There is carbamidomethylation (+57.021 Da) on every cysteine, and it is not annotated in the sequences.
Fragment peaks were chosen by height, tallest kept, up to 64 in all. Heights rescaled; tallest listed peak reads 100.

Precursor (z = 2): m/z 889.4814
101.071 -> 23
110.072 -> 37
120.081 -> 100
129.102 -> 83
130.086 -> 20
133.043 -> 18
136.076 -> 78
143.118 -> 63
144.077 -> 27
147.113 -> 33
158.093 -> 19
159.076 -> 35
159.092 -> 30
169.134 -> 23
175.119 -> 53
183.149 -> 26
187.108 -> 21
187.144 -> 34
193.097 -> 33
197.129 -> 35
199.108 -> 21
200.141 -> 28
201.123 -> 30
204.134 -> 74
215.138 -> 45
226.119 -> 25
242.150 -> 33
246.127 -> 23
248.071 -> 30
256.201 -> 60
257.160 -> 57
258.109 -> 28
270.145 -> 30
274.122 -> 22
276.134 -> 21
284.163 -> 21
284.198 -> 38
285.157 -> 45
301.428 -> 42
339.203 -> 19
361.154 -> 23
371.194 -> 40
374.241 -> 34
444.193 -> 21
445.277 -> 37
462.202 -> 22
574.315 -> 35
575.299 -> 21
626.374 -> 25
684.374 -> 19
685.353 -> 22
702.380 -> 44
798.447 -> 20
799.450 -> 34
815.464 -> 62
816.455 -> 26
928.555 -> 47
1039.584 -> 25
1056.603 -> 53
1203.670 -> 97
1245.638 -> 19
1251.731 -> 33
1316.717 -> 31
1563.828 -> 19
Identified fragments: none
Possible peptides: no confident match
Neutral mass: 1776.948 Da

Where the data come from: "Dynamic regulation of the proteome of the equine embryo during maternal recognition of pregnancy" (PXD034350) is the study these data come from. The sample analysed here came from Equus caballus. The sample: material: embryo (conceptus). Cleaved with trypsin. Which instrument and fragmentation? Q Exactive HF and HCD.